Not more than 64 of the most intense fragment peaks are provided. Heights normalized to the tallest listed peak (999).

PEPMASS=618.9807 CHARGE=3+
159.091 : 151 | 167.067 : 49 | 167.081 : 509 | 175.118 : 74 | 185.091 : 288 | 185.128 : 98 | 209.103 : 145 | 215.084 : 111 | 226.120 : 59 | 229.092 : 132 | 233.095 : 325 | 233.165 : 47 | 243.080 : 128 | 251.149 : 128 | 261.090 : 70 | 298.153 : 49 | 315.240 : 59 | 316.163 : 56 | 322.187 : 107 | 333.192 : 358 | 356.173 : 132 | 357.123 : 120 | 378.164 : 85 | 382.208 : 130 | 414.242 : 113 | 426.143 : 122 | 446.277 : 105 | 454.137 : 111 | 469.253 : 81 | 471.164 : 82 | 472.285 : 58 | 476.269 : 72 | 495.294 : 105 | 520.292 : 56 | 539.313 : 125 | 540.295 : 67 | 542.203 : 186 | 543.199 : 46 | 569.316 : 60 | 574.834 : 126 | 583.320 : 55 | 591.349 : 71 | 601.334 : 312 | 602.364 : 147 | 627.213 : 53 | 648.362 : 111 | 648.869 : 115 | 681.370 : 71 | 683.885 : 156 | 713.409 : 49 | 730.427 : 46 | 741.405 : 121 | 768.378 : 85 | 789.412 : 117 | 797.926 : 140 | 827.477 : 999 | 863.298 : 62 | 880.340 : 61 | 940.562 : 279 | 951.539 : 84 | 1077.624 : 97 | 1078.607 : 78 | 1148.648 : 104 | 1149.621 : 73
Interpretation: EMNNAFAHLPQGVIWK, probability 0.99
Monoisotopic mass: 1853.9247 Da | Explained intensity: 64% | From protein: UDP-glucuronosyltransferase 3A2 (UGT3A2, Q3SY77) | Neutral mass: 1853.920 Da | Residues whose order the peaks leave open: E1-M2, G12-V13, W15-K16
Annotation:
ion	m/z
Imm-W	159.091
int(AH)	209.103
int(PQ)	226.120
int(NN)	229.092
a2	233.095
b2-H2O	243.080
int(HL)	251.149
b2	261.090
y2-NH3	316.163
int(AHL)	322.187
y2	333.192
int(FAH)	356.173
b3-H2O	357.123
int(PQGV)	382.208
y7^2+	414.242
y3	446.277
int(FAHL)	469.253
b4-H2O	471.164
int(PQGVI)	495.294
y9^2+	539.313
b5-H2O	542.203
y10^2+	574.834
y5	602.364
y11^2+	648.362
y11^2+ isotope	648.869
int(PQGVIW)	681.370
y12^2+	683.885
y6	730.427
y14-NH3^2+	789.412
y14^2+	797.926
y7	827.477
y8	940.562
y9	1077.624
y10	1148.648

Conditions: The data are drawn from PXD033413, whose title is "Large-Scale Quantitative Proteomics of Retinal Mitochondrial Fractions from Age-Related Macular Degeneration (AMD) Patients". The material is from Homo sapiens. Experimental condition: material: retinal pigment epithelium, organelle-enriched fraction; clinical group: no AMD (Minnesota Grading System stage 1). Proteolysis: trypsin. MS instrument: Orbitrap Fusion Lumos.